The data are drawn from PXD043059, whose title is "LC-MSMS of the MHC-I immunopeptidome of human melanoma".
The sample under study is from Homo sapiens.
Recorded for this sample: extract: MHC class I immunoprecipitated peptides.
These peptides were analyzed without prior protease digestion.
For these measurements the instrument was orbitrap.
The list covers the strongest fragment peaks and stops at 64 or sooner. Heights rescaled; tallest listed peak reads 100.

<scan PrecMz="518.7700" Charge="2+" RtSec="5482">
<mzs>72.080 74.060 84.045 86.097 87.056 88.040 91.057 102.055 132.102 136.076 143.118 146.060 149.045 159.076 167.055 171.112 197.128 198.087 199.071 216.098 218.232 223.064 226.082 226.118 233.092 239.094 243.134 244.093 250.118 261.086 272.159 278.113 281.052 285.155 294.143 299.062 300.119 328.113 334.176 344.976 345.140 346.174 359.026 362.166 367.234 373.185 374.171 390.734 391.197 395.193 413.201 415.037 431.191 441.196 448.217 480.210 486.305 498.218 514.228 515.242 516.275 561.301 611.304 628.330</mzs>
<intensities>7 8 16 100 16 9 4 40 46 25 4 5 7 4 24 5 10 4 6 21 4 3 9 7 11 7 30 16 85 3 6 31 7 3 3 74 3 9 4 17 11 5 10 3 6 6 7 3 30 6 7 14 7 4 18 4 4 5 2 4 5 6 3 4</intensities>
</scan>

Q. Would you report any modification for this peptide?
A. None to report.

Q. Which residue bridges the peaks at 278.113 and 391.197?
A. The two peaks differ by 113.084; this matches leucine or isoleucine (L/I), residue mass 113.084.

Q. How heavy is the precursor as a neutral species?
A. Taking the proton mass 1.00728 off the m/z and then multiplying by 2 gives 1035.525 Da.

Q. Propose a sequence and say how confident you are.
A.
- NYLGLTNEL, 99%

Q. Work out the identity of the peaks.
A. 74.060 is imm T, 84.045 is imm E-H2O, 86.097 is imm L/I, 87.056 is a1, 102.055 is imm E, 132.102 is y1, 136.076 is imm Y, 143.118 is int. LG-CO, 171.112 is int. LG, 198.087 is int. TN-H2O, 216.098 is int. TN, 226.082 is int. NE-H2O, 243.134 is y2-H2O, 244.093 is int. NE, 250.118 is a2, 261.086 is b2-NH3, 272.159 is int. GLT, 278.113 is b2, 334.176 is int. YLG, 345.140 is int. TNE, 373.185 is b3-H2O, 374.171 is b3-NH3, 391.197 is b3, 431.191 is b4-NH3, 448.217 is b4, 561.301 is b5, 628.330 is y6-H2O

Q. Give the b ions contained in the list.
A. b2, b3, b4 and b5.

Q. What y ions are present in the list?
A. y1.

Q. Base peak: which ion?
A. m/z 86.097 is assigned as imm L/I, that is, the immonium ion of leucine or isoleucine.